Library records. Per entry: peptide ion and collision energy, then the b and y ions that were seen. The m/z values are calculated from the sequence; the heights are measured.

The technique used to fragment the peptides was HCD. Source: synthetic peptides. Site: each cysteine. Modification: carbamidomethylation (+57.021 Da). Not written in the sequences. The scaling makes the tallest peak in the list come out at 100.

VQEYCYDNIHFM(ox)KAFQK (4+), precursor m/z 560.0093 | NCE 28
147.113 8 y1
228.134 49 b2
275.171 2 y2
357.177 21 b3
422.240 8 y3
427.225 2 y10^3
458.241 6 y7^2
465.568 5 y11^3
493.277 7 y4
519.922 8 y12^3
520.240 16 b4
526.771 22 y8^2
573.266 32 y13^3
583.313 13 y9^2
621.372 2 y5
627.620 19 y14^3
640.334 40 y10^2
680.271 10 b5
697.848 85 y11^2
768.407 2 y6
779.380 100 y12^2
859.395 54 y13^2
915.476 9 y7
940.927 12 y14^2
1052.535 6 y8

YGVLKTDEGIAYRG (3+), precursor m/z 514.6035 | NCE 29
221.092 28 b2
232.140 2 y2
233.624 5 y4^2
290.166 4 y5^2
320.160 11 b3
389.211 7 b7^2
395.204 24 y3
433.245 3 b4
466.241 100 y4
482.243 3 b9^2
555.283 27 y10^2
561.340 1 b5
579.325 11 y5
611.825 35 y11^2
636.346 21 y6
661.359 20 y12^2
689.870 83 y13^2
765.389 8 y7
777.414 7 b7
880.416 8 y8
906.457 3 b8
963.478 28 b9
981.464 24 y9
1076.562 1 b10
1109.559 5 y10

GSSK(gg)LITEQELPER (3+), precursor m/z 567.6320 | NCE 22
145.061 8 b2
175.119 4 y1
201.111 6 y3^2
257.653 6 y4^2
350.703 3 b6^2
386.203 14 y6^2
401.214 100 y3
450.725 8 y7^2
465.748 9 b8^2
474.231 11 b4
501.249 29 y8^2
514.298 51 y4
529.777 13 b9^2
557.791 14 y9^2
587.315 21 b5
594.299 22 b10^2
614.333 10 y10^2
643.341 62 y5
650.841 5 b11^2
700.399 47 b6
735.402 12 y11^2
771.400 47 y6
778.918 34 y12^2
801.446 14 b7
900.442 12 y7
930.489 15 b8
1001.490 12 y8
1058.548 4 b9
1187.590 13 b10

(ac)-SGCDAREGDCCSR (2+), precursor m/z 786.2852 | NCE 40
175.119 36 y1
187.071 5 b2
262.151 15 y2
347.102 11 b3
422.182 9 y3
462.129 10 b4
520.206 5 y8^2
533.166 4 b5
555.724 100 y9^2
582.212 87 y4
613.238 4 y10^2
689.267 14 b6
697.239 7 y5
721.764 2 y12^2
754.261 37 y6
818.310 4 b7
875.331 3 b8
883.303 35 y7
990.358 46 b9
1150.389 5 b10
1310.419 1 b11
1397.451 1 b12

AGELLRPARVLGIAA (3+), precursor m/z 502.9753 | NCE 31
129.066 6 b2
161.092 23 y2
258.108 5 b3
371.193 1 b4
482.788 2 b9^2
512.325 3 y10^2
568.867 12 y11^2
588.864 2 b11^2
617.375 50 b12^2
625.409 22 y12^2
640.378 1 b6
673.917 100 b13^2
689.930 25 y13^2
709.436 72 b14^2
718.441 47 y14^2
867.541 3 y9

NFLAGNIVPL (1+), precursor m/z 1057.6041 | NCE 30
262.119 59 b2
328.223 58 y3
375.203 100 b3
441.307 17 y4
446.240 26 b4
503.261 17 b5
617.304 60 b6
730.388 90 b7